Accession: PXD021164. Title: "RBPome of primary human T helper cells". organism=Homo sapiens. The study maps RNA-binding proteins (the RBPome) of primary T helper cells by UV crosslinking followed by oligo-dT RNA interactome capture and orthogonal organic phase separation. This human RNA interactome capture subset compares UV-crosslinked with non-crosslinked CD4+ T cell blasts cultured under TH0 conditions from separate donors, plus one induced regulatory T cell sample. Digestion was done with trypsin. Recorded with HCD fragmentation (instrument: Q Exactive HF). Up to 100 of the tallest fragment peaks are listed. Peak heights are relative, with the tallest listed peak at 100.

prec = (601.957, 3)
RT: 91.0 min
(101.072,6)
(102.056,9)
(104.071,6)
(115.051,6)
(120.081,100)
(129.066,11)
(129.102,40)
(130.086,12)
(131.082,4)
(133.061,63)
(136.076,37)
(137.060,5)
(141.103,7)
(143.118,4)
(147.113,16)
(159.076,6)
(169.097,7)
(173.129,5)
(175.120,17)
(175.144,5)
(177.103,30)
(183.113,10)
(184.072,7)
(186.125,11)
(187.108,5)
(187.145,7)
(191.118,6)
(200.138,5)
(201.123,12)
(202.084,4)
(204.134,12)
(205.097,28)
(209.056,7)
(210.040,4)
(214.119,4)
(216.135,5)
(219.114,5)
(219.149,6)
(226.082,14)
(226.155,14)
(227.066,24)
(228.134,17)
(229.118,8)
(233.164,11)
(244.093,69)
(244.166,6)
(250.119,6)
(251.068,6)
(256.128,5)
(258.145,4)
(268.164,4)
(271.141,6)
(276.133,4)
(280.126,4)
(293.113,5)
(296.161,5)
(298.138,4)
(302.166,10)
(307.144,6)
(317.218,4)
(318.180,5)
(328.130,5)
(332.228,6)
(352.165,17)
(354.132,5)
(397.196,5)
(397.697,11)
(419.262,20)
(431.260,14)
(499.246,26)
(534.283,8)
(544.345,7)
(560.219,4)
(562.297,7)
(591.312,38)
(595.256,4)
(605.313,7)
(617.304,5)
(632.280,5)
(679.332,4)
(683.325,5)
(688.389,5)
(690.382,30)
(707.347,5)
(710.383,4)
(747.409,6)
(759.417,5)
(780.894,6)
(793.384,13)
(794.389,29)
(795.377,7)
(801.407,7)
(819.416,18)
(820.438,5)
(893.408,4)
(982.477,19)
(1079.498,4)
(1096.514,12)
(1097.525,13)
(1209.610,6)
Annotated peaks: y1 +K (147.11); y2 +K(cam) (332.23); y3 +S (419.26); y4 +D (534.28); y5 +G (591.31); y5(2+) (296.16); y6 +V (690.38); y7 +E (819.42); y8 +Y (982.48); y9 +N (1096.51); y10 +I (1209.61); y10(2+) (605.31); y12(2+) +GF (707.35); y13(2+) +F (780.89); b2 +DQ (244.09); b5 +FGF (595.26); y1-H2O (129.10); y1-NH3 (130.09); y7-H2O (801.41); y9-NH3 (1079.50); b2-H2O (226.08); b2-NH3 (227.07); int. GFI (318.18); int. FGF (352.17); Q immonium (101.07); E immonium (102.06); F immonium (120.08); Y immonium (136.08); y9 13C (1097.53)
Peptide candidates:
#1 DQFGFINYEVGDSK(cam)K (likely, 70%)
#2 other (long shot, 30%)